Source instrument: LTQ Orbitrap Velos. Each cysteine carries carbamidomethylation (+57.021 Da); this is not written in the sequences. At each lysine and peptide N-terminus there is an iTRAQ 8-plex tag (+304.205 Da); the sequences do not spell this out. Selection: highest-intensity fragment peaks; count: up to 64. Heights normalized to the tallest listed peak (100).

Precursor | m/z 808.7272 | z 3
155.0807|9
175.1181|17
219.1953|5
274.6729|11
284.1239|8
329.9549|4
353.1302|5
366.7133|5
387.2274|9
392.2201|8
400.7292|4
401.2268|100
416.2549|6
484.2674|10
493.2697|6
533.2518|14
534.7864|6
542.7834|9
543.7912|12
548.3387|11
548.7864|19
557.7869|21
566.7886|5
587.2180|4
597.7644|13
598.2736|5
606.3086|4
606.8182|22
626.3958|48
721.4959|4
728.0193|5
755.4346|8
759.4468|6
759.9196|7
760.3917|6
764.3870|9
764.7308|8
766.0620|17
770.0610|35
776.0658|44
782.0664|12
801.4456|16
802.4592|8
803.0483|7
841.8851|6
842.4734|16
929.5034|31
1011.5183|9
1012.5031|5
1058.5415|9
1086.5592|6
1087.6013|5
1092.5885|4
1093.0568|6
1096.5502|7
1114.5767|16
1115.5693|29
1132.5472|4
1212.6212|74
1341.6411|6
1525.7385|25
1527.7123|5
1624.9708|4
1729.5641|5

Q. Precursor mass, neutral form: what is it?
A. Result 2423.160 Da; calc: (m/z − 1.00728) × 3.

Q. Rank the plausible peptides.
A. SRPSS(+79.97)PSEPGESSEPLLQR
Probability: 0.95
Also possible: none in contention

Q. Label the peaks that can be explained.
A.
155.08: internal PG
175.12: y1+
274.67: b2++
284.12: internal EPG
366.71: b4++
401.23: b5-H3PO4++
416.25: y3+
493.27: b7-H3PO4++
533.25: b7-H2O++
548.34: b2+
557.79: b8-H3PO4++
597.76: b8-H2O++
598.27: b8-NH3++
606.31: b9-H3PO4++
606.82: y11++
626.40: y5+
755.43: y6+
776.07: precursor-H3PO4+++
801.45: b5-H3PO4+
802.46: b5-H3PO4+ isotope
803.05: precursor-NH3+++
842.47: y7+
929.50: y8+
1012.50: b17-H3PO4++
1058.54: y9+
1114.58: b8-H3PO4+
1115.57: y10+
1212.62: y11+
1341.64: y12+
1525.74: y14+

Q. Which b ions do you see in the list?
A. b2 and b4.

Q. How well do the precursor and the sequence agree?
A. Expected m/z 808.7285; deviation -1.6 ppm.